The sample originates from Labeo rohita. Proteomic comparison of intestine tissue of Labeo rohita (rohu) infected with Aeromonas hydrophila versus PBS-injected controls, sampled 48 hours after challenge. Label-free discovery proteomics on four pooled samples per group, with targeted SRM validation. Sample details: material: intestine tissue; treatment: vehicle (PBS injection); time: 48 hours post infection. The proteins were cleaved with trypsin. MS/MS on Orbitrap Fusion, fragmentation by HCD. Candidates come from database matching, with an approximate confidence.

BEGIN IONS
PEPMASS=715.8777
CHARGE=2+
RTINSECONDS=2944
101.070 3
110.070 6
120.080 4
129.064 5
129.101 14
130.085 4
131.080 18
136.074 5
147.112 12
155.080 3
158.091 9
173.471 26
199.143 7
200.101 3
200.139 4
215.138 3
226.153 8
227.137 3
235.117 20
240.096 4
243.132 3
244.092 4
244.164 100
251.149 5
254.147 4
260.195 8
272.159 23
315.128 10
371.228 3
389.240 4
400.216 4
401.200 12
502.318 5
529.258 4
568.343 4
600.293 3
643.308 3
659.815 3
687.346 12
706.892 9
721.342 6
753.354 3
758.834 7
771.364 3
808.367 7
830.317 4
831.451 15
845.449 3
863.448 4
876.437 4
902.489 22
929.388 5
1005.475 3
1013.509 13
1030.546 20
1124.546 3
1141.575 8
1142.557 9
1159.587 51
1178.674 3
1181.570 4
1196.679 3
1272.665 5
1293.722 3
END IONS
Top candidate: (cam)-TLEQANSQLELK
ID confidence: 60%
Also possible: none of these 40%
Matched peaks: Imm-Q (101.070), y1-H2O (129.101), y1-NH3 (130.085), a1 (131.080), y1 (147.112), QA internal (200.101), LE-CO internal (215.138), LE internal (243.132), a2 (244.164), b2-H2O (254.147), y2 (260.195), b2 (272.159), y3-H2O (371.228), y3 (389.240), b3 (401.200), y4 (502.318), b4 (529.258), b5 (600.293), y7 (831.451), y8 (902.489), y9 (1030.546), y10-H2O (1141.575), y10-NH3 (1142.557), y10 (1159.587), y11 (1272.665)